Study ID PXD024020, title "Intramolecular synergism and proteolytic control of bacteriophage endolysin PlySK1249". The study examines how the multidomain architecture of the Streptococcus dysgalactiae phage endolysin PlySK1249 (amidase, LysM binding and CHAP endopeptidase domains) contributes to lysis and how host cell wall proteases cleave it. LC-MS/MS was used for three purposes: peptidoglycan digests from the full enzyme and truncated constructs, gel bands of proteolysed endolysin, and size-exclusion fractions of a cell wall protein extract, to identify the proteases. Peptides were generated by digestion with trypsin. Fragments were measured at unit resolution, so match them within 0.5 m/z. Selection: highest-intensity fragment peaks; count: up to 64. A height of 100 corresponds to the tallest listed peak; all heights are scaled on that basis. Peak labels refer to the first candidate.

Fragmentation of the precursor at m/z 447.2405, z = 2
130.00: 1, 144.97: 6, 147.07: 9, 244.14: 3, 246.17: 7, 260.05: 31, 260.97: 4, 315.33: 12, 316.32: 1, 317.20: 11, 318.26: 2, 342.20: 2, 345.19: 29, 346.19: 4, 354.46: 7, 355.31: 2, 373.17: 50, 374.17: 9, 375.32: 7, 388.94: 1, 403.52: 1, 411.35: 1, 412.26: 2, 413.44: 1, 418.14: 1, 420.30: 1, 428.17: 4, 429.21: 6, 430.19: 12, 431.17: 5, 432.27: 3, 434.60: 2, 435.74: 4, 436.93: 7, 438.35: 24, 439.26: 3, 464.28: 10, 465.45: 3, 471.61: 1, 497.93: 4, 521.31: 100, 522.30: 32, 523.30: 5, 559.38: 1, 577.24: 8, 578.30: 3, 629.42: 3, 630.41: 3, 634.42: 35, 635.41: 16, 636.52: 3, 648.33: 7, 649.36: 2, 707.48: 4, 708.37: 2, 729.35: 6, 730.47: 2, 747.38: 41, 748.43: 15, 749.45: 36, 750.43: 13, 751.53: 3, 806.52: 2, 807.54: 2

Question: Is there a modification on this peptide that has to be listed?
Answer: No modifications to list.

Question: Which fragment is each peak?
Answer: b2 (144.97), y1 (147.07), y2 (246.17), b3 (260.05), y3 (317.20), a4 (345.19), b4 (373.17), b4 13C (374.17), b5-H2O (412.26), b5 (430.19), prec-H2O++ (438.35), y4 (464.28), y4 13C (465.45), y5 (521.31), y5 13C (522.30), b6 (577.24), b6 13C (578.30), y6 (634.42), y6 13C (635.41), b7 (648.33), b7 13C (649.36), b8-H2O (729.35), b8-H2O 13C (730.47), b8 (747.38), b8 13C (748.43), y7 (749.45), y7 13C (750.43), y8 (806.52)

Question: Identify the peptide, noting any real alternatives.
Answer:
  SGDIGFAVK [99%]

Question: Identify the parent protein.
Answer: GlnP (glnP, Q93T28, Streptococcus agalactiae), residues 449 to 457 (other genes whose proteins hold it: 3).

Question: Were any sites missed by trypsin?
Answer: None present.